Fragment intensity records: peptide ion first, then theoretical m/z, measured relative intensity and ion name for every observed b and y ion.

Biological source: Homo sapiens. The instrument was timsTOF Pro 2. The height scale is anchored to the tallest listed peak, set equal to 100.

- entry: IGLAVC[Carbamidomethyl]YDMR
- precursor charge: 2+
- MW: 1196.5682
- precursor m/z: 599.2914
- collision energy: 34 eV
Peak m/z	Relative	label
284.197	48	b3
306.159	100	y2
421.186	49	y3
584.250	65	y4
744.280	98	y5
843.349	56	y6
914.386	64	y7
1027.470	41	y8
1084.491	43	y9

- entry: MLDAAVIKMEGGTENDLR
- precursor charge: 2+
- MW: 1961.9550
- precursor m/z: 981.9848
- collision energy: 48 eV
Peak m/z	Relative	label
288.203	100	y2
360.159	63	b3
502.233	60	b5
601.301	52	b6
714.385	70	b7
804.385	73	y7
861.406	69	y8
973.521	50	b9
990.449	34	y9
1121.489	58	y10
1249.584	53	y11
1362.668	57	y12

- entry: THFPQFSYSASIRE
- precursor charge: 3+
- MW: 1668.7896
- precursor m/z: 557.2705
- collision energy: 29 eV
Peak m/z	Relative	label
239.114	25	b2
306.150	39	b5++
386.182	73	b3
417.246	15	y3
423.201	45	b7++
504.278	69	y4
504.732	37	b8++
548.248	24	b9++
575.315	62	y5
611.294	77	b5
642.815	47	y11++
662.347	100	y6
758.362	30	b6
825.410	48	y7
845.394	13	b7
912.442	23	y8
1008.457	23	b8
1059.510	3	y9
1095.489	19	b9

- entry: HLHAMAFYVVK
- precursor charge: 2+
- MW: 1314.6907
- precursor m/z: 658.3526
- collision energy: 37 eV
Peak m/z	Relative	label
251.150	99	b2
345.250	61	y3
388.209	66	b3
459.246	95	b4
655.381	8	y5
661.324	63	b6
726.419	65	y6
808.392	48	b7
857.459	47	y7
928.496	100	y8
971.456	50	b8
1065.555	50	y9
1070.524	70	b9

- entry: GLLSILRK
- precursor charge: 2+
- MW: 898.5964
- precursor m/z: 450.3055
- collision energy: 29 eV
Peak m/z	Relative	label
303.214	17	y2
371.229	30	b4
416.298	20	y3
529.382	36	y4
616.414	100	y5
729.498	72	y6
753.498	19	b7
842.582	14	y7

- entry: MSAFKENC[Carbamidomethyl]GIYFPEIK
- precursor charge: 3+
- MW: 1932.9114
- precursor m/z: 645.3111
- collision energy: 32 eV
Peak m/z	Relative	label
260.197	34	y2
283.144	31	b5++
317.184	22	y5++
437.185	32	b4
486.292	39	y4
513.213	30	b9++
620.805	34	y10++
633.361	28	y5
694.323	21	b6
749.374	27	y12++
796.424	100	y6
808.366	12	b7
822.908	43	y13++
858.427	20	y14++
901.943	43	y15++
909.508	20	y7
966.529	4	y8
968.396	21	b8
1025.418	26	b9
1126.560	4	y9
1138.502	22	b10
1240.603	9	y10
1545.687	14	b13

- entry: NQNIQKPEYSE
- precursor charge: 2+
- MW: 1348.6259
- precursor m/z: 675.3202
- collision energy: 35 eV
Peak m/z	Relative	label
243.109	96	b2
470.236	81	b4
624.251	61	y5
880.405	36	y7
952.485	100	b8
993.489	91	y8
1107.532	54	y9

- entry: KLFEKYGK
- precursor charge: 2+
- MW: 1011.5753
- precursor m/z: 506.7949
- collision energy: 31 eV
Peak m/z	Relative	label
367.198	23	y3
389.255	16	b3
495.293	22	y4
518.297	25	b4
624.335	56	y5
646.392	20	b5
771.404	100	y6
809.456	22	b6
866.477	21	b7
884.488	31	y7